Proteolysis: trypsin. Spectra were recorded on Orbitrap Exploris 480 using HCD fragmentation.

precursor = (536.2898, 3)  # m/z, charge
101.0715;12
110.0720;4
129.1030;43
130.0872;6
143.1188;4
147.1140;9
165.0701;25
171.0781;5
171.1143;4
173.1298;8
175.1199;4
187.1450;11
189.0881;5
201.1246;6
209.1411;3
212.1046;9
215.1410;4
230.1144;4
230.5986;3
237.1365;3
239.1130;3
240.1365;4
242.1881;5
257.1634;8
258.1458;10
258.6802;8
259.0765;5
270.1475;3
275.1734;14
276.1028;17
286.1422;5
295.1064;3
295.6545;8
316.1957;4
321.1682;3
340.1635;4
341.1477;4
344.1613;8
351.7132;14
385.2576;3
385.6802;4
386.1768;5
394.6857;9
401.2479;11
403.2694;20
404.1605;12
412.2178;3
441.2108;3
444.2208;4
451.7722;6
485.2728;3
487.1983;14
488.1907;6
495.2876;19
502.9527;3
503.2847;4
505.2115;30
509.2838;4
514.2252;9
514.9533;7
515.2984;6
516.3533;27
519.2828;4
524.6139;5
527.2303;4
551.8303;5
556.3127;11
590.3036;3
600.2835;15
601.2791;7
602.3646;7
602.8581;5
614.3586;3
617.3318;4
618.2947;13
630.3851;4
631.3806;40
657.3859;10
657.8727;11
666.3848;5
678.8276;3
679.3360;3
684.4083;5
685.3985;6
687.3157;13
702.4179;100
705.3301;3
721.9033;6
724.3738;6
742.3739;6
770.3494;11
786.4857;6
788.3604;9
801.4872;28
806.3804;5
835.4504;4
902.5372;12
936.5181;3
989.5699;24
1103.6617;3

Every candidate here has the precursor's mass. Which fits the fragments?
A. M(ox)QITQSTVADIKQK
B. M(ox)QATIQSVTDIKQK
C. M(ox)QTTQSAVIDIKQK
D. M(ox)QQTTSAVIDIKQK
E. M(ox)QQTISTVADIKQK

E
Count the b and y ions that match: 20 for A, 9 for B, 9 for C, 12 for D and 23 for E.

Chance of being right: 0.99
Explained peaks:
101.0715,Imm-Q
129.1030,y1-H2O
130.0872,y1-NH3
143.1188,internal-VA-CO
147.1140,y1
171.0781,internal-ST-H2O
171.1143,internal-VA
173.1298,internal-IS-CO
187.1450,internal-TI-CO
189.0881,internal-ST
201.1246,internal-IS
212.1046,b2-CH4SO
215.1410,internal-TI
230.1144,internal-QT
242.1881,internal-IK
257.1634,y2-H2O
258.1458,y2-NH3
258.6802,y4++
259.0765,b2-NH3
275.1734,y2
276.1028,b2
286.1422,internal-VAD
316.1957,y5++
340.1635,b3-CH4SO
351.7132,y6++
385.2576,y3-H2O
401.2479,y7++
403.2694,y3
404.1605,b3
441.2108,b4-CH4SO
451.7722,y8++
485.2728,internal-DIKQ
487.1983,b4-H2O
495.2876,y9++
505.2115,b4
516.3533,y4
551.8303,y10++
590.3036,a5
600.2835,b5-H2O
614.3586,y5-NH3
618.2947,b5
631.3806,y5
657.3859,y12-H2O++
657.8727,y12-NH3++
666.3848,y12++
684.4083,y6-H2O
685.3985,y6-NH3
687.3157,b6-H2O
702.4179,y6
705.3301,b6
721.9033,y13-NH3++
742.3739,b7-CH4SO
788.3604,b7-H2O
801.4872,y7
806.3804,b7
902.5372,y8
989.5699,y9